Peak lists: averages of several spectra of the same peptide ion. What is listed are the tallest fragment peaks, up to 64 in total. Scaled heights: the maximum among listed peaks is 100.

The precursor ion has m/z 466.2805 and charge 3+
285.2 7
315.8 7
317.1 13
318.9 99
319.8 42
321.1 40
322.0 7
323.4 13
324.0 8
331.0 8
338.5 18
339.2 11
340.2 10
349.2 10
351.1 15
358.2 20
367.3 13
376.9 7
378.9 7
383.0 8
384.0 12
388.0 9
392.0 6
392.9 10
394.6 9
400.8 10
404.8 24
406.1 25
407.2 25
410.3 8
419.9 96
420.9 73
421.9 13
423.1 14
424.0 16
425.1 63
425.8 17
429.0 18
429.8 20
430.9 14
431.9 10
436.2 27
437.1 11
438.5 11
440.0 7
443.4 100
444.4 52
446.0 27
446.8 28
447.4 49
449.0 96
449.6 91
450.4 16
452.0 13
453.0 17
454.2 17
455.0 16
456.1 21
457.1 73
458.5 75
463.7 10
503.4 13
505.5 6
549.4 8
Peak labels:
317.1	y3 +AAR
443.4	y11++
549.4	y13++ +IV
449.0	b11++
505.5	b12++ +L
Leading candidate: SVIIVGAGAAGLAAAR (confidence 0.90)
Chemical formula: C61H109N19O18
Theoretical neutral mass: 1395.8198 Da
Share of listed intensity explained: 14%
Order not fixed by the main ion series: S1-I3, I4-V5, G6-G11, A14-R16

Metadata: Material from Gallus gallus was analysed. Fragmentation was carried out by CID. The fragment scans are low resolution (about ±0.5 m/z).